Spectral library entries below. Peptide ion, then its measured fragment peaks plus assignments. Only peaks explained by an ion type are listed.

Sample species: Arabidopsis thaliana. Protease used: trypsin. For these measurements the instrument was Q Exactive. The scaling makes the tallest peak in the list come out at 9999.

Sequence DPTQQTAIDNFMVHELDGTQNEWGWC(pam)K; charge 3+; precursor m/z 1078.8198
* 120.08		3994 imm F
* 129.10		3459 y1-H2O+
* 130.09		1542 y1-NH3+
* 147.11		2654 y1+
* 159.09		2851 imm W
* 185.09		6396 a2+
* 195.08		1755 b2-H2O+
* 212.10		2529 TQ-H2O internal
* 213.09		5346 b2+
* 230.12		3872 TQ internal
* 257.13		1590 QQ internal
* 296.13		6078 b3-H2O+
* 314.14		6025 b3+
* 321.16		9999 y2+
* 327.17		2060 PTQ internal
* 424.19		3681 b4-H2O+
* 442.20		4499 b4+
* 455.23		1611 PTQQ internal
* 459.23		2231 TQQT internal
* 507.24		2497 y3+
* 564.27		7870 y4+
* 570.26		3501 b5+
* 653.29		1501 b6-H2O+
* 671.30		1926 b6+
* 742.34		1970 b7+
* 750.34		5527 y5+
* 855.42		1615 b8+
* 879.38		2030 y6+
* 887.39		2558 y14++
* 993.43		2566 y7+
* 1133.02		1551 y18++
* 1190.53		1708 y19++
* 1279.56		6176 y10+
* 1282.58		2593 y21++
* 1333.11		2837 y22++
* 1388.64		2617 y23-NH3++
* 1394.59		3552 y11+
* 1507.68		3493 y12+
* 1636.71		2318 y13+
* 1773.78		4243 y14+
Match confidence: strong

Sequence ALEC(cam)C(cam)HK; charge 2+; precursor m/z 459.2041
* 129.10		1875 y1-H2O+
* 130.09		1048 y1-NH3+
* 133.04		318 imm C(cam)
* 147.11		1878 y1+
* 157.13		9999 a2+
* 185.13		2724 b2+
* 215.14		938 LE-CO internal
* 243.13		457 LE internal
* 266.16		1119 y2-H2O+
* 270.10		242 C(cam)H-CO internal
* 284.17		1783 y2+
* 290.08		200 EC(cam) internal
* 298.10		647 C(cam)H internal
* 302.62		250 y4++
* 314.17		183 b3+
* 358.14		1832 y5-H2O++
* 367.14		331 y5++
* 423.69		1190 y6++
* 426.20		209 y3-H2O+
* 444.21		1251 y3+
* 450.11		307 EC(cam)C(cam) internal
* 586.22		299 y4-H2O+
* 587.17		1156 EC(cam)C(cam)H internal
* 604.24		3225 y4+
* 715.27		2683 y5-H2O+
* 733.28		6562 y5+
* 846.37		583 y6+
Match confidence: very strong